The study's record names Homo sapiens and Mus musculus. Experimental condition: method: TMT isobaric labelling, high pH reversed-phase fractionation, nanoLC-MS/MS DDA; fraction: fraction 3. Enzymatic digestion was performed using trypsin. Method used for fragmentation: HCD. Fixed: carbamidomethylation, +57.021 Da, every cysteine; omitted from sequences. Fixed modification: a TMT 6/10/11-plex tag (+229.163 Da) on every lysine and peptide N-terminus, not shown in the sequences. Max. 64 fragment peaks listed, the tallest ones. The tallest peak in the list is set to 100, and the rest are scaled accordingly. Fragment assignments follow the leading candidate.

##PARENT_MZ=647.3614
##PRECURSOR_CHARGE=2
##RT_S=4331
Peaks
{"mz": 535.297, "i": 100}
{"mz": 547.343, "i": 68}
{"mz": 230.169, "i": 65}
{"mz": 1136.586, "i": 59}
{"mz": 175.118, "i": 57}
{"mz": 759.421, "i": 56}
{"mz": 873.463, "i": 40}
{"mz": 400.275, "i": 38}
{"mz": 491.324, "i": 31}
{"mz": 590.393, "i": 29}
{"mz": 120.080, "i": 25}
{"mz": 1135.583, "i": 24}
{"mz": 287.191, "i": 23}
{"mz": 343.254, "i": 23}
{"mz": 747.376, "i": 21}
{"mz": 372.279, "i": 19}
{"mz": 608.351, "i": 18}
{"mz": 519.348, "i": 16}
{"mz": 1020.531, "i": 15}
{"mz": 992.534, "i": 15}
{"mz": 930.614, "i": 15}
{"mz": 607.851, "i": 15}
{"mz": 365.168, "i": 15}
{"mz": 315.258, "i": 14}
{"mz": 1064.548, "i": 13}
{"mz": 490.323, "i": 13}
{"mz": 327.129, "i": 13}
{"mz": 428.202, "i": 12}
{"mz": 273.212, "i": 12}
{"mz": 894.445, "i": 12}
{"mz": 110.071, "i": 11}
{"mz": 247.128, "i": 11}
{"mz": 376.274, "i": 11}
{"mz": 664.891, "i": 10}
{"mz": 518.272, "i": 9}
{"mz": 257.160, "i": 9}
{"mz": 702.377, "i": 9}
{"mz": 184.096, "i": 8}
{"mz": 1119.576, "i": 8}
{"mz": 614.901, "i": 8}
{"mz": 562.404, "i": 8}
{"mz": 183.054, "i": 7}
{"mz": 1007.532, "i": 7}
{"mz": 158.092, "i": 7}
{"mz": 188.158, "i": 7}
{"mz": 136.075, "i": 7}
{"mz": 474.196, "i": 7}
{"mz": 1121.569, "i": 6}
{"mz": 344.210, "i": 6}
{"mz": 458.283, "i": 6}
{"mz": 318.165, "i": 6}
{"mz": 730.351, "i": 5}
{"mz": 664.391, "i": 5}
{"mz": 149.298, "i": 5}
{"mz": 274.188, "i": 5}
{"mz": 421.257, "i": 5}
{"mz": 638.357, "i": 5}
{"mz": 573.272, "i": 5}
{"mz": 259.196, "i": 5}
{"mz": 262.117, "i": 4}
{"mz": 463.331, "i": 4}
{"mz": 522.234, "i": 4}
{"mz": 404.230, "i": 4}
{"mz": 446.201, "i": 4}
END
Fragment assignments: 175.118: y1 +R, 274.188: y2 +V, 421.257: y3 +F, 535.297: y4 +N, 747.376: y6 +PD, 894.445: y7 +F, 1007.532: y8 +L, 287.191: b1 +G, 400.275: b2 +L, 547.343: b3 +F, 759.421: b5 +PD, 873.463: b6 +N, 1020.531: b7 +F, 158.092: y1-17, 257.160: y2-17, 404.230: y3-17, 518.272: y4-17, 730.351: y6-17, 259.196: a1, 372.279: a2, 519.348: a3, 992.534: a7, 638.357: precursor-18(2+), 262.117: internal NF, 327.129: internal PDN, 474.196: internal FPDN, 120.080: imm(F), 230.169: intact tag
Peptide: GLFPDNFVR - almost certain
Mods: only the fixed ones
Theoretical neutral mass: 1292.7080 Da
Share of listed intensity explained: 59%
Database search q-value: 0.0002
Neutral mass: 1292.708 Da